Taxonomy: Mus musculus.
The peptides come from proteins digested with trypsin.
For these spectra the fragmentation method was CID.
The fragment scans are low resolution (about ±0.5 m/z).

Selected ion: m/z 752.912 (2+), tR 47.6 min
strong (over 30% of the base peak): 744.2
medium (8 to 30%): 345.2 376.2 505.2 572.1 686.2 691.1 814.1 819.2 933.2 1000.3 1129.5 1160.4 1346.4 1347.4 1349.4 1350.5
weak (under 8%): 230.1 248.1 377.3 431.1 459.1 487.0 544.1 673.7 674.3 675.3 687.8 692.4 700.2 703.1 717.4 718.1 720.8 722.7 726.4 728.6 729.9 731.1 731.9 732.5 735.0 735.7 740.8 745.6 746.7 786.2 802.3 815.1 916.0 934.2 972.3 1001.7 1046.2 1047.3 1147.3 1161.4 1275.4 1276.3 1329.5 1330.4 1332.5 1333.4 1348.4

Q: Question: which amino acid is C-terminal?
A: K, that is, lysine.

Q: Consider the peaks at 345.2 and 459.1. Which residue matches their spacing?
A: Difference 113.9, in line with asparagine (N) (residue mass 114.0).

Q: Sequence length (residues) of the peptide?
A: The peptide is 8 residues long.

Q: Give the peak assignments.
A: 376.2 = y1 +K(tmt); 505.2 = y2 +E; 691.1 = y3 +W; 819.2 = y4 +Q; 933.2 = y5 +N; 1160.4 = y7 +NL; 345.2 = b1 +(tmt)-D; 459.1 = b2 +N; 572.1 = b3 +L; 686.2 = b4 +N; 814.1 = b5 +Q; 1000.3 = b6 +W; 1129.5 = b7 +E; 674.3 = y3-NH3; 802.3 = y4-NH3; 431.1 = a2; 544.1 = a3; 744.2 = prec-H2O++; 377.3 = y1 isotope; 815.1 = b5 isotope; 934.2 = y5 isotope; 1161.4 = y7 isotope

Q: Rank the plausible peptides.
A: (tmt)-DNLNQWEK(tmt) (prob. 0.99)

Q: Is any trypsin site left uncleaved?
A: Zero missed sites.

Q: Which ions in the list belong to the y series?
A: y1, y2, y3, y4, y5 and y7.

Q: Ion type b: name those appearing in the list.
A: b1, b2, b3, b4, b5, b6 and b7.